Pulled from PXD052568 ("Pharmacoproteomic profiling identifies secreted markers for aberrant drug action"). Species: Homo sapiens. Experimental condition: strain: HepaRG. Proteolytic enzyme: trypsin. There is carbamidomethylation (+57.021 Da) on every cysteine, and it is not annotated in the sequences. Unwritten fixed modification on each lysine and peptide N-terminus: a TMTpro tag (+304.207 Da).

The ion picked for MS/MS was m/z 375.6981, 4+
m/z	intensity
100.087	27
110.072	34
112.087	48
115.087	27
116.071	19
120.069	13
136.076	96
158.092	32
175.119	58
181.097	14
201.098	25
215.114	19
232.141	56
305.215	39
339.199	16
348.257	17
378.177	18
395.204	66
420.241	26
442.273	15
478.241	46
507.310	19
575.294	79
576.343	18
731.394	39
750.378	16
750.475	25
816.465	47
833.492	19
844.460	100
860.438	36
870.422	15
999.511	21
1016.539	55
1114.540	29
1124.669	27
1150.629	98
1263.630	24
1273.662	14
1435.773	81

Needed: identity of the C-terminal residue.
R, that is, arginine.

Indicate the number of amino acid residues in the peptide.
The peptide has 9 residues.

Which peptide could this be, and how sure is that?
DRERPM[+15.9949]YGR (secure, 99%)

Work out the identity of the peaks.
* 844.460 = b4-NH3
* 136.076 = immonium Y
* 575.294 = y5-CH4SO
* 395.204 = y3
* 175.119 = y1
* 232.141 = y2
* 1016.539 = y8-CH4SO
* 112.087 = immonium R-NH3
* 478.241 = y4-CH4SO
* 731.394 = y6-CH4SO
* 305.215 = cleaved tag
* 860.438 = y7-CH4SO
* 158.092 = y1-NH3
* 420.241 = b1
* 215.114 = y2-NH3
* 378.177 = y3-NH3
* 576.343 = b2

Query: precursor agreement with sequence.
Calculation gives m/z 375.6982, hence an error of -0.2 ppm.

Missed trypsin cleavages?
1, C-terminal to R2.

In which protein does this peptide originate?
Emerin (EMD, P50402), residues 149 to 157.